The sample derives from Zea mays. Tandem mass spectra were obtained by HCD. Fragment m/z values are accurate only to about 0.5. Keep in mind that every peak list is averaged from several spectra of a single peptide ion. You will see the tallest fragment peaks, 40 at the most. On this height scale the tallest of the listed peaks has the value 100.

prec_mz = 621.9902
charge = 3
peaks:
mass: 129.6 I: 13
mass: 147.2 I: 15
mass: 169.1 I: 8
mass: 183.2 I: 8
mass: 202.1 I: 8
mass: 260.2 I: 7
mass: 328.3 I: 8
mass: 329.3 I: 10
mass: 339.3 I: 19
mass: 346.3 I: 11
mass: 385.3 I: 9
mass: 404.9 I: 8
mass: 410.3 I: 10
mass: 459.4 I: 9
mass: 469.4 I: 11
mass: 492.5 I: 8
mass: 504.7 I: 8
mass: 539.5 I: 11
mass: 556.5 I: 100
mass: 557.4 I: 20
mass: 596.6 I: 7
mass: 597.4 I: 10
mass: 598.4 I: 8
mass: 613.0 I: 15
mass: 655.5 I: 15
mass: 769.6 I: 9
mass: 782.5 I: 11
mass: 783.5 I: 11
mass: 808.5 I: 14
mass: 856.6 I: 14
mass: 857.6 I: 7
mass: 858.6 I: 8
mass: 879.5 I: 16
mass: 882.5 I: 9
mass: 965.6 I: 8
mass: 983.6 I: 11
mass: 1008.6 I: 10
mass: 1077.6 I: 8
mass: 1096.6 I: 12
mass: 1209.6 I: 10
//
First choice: APVTHTGSGAESNVPLQAK - 99%
Monoisotopic mass: 1862.9486 Da
Explained intensity: 62%
Assigned peaks: {"556.5": "y5", "879.5": "b10", "147.2": "y1", "655.5": "y6", "808.5": "b9", "856.6": "y8", "1096.6": "y11-NH3", "539.5": "b12-H2O 2+ or y5-NH3", "346.3": "y3", "1008.6": "b11", "1209.6": "b13", "329.3": "y3-NH3", "385.3": "y7 2+", "459.4": "y4", "769.6": "y7", "169.1": "b2", "328.3": "y3-H2O or y6 2+", "1077.6": "b12-H2O", "404.9": "b9 2+", "504.7": "b11 2+", "596.6": "b13-H2O 2+", "857.6": "y8 iso1"}